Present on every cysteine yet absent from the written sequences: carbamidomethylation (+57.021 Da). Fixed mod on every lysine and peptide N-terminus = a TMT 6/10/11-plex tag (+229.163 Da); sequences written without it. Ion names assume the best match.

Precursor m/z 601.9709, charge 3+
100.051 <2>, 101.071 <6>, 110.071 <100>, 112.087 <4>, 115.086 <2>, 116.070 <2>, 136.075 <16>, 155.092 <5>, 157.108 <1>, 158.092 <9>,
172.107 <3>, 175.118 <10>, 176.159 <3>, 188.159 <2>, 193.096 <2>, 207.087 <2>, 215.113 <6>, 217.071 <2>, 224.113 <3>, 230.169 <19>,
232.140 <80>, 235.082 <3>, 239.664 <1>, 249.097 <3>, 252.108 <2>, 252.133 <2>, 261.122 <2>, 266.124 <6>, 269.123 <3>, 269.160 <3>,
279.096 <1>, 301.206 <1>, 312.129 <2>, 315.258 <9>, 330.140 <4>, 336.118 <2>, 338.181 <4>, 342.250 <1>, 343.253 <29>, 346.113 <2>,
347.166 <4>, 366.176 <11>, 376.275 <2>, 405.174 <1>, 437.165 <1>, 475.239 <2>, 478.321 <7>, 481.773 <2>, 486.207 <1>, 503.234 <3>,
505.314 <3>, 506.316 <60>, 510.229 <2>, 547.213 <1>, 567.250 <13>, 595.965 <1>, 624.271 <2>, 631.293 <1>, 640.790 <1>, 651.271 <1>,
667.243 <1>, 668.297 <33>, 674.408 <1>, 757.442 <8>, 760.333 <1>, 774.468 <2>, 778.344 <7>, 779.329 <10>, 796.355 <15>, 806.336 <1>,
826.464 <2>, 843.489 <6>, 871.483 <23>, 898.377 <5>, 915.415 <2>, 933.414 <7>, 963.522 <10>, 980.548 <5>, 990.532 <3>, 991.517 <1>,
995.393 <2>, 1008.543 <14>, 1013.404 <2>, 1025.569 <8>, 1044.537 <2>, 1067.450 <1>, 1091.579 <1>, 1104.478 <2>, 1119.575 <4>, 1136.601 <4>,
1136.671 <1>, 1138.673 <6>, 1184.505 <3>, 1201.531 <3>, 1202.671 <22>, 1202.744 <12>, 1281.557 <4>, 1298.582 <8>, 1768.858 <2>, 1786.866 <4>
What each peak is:
101.071  Imm-Q
110.071  Imm-H
112.087  Imm-R-17
136.075  Imm-Y
157.108  y1-18
158.092  y1-17
175.118  y1
215.113  y2-17
224.113  int(NH-28)
230.169  tag ion
232.140  y2
252.108  int(NH)
252.133  int(PPG)
261.122  int(YP)
266.124  int(HQ)
269.123  int(PGN)
279.096  int(YD)
315.258  a1
330.140  y3-17
336.118  int(GYD)
343.253  b1
347.166  y3
366.176  int(PPGN)
437.165  int(TGYD)
478.321  a2
503.234  int(PPGNH)
506.316  b2
510.229  y4
567.250  y5
595.965  p-18^3
631.293  int(PPGNHQ)
640.790  y12-18^2
651.271  y6-17
668.297  y6
757.442  b5
778.344  y7-18
779.329  y7-17
796.355  y7
843.489  a6
871.483  b6
933.414  y8
980.548  a7
990.532  b7-18
991.517  b7-17
1008.543  b7
1104.478  y10
1119.575  b8-17
1136.601  b8
1184.505  y11-17
1201.531  y11
1281.557  y12-17
1298.582  y12
Candidate sequences:
- LYPPGNHQTGYDGR, probability 99%
PTMs: only the fixed ones | Elemental formula: C77[13C]4H119N22[15N]O24 | Theoretical neutral mass: 1802.8903 Da | Protein's organism: Nematostella vectensis | Measured neutral mass: 1802.891 Da

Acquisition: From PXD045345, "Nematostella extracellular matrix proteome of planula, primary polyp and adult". The sample comes from Nematostella vectensis. The sample: material: decellularized mesoglea (extracellular matrix). The enzyme used for digestion was trypsin. The instrument was Q Exactive.